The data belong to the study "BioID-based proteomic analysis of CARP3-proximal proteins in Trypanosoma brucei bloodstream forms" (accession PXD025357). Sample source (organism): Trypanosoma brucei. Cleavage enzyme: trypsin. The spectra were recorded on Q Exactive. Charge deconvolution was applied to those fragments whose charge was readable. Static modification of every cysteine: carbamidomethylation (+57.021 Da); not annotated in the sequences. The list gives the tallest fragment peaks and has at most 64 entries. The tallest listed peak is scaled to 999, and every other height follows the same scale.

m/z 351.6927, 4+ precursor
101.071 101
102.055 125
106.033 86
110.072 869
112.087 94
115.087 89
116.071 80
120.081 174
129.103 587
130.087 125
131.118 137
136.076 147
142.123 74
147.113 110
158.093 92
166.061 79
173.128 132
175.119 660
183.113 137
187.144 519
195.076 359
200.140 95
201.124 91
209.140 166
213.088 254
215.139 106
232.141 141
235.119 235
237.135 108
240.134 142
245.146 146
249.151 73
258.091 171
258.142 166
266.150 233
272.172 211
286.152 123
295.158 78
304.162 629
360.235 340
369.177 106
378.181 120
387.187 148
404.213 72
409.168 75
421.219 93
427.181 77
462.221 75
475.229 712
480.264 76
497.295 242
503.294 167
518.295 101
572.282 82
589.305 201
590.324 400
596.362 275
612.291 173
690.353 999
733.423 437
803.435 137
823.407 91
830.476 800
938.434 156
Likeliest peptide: KEEITITNDKGR - firm, 99%
Mods: none | Formula: C58H102N18O22 | Calculated monoisotopic mass: 1402.7416 Da | Precursor mass error: +0.1 ppm | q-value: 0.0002 | Protein match: Glucose-regulated protein 78, putative (Tb11.02.5450, Q384Q5) | Residues: 524-535 | Measured neutral mass: 1402.742 Da | Order not fixed by the main ion series: K1-E2, I4-T5, N8-D9
Peak identities: 102.06 [imm. E]; 112.09 [imm. R-NH3]; 158.09 [y1-NH3]; 175.12 [y1]; 232.14 [y2]; 240.13 [b2-H2O]; 258.14 [b2]; 286.15 [y5-H2O²⁺]; 295.16 [y5²⁺]; 360.24 [y3]; 369.18 [b3-H2O]; 387.19 [b3]; 572.28 [y5-NH3]; 589.31 [y5]; 690.35 [y6]; 803.44 [y7]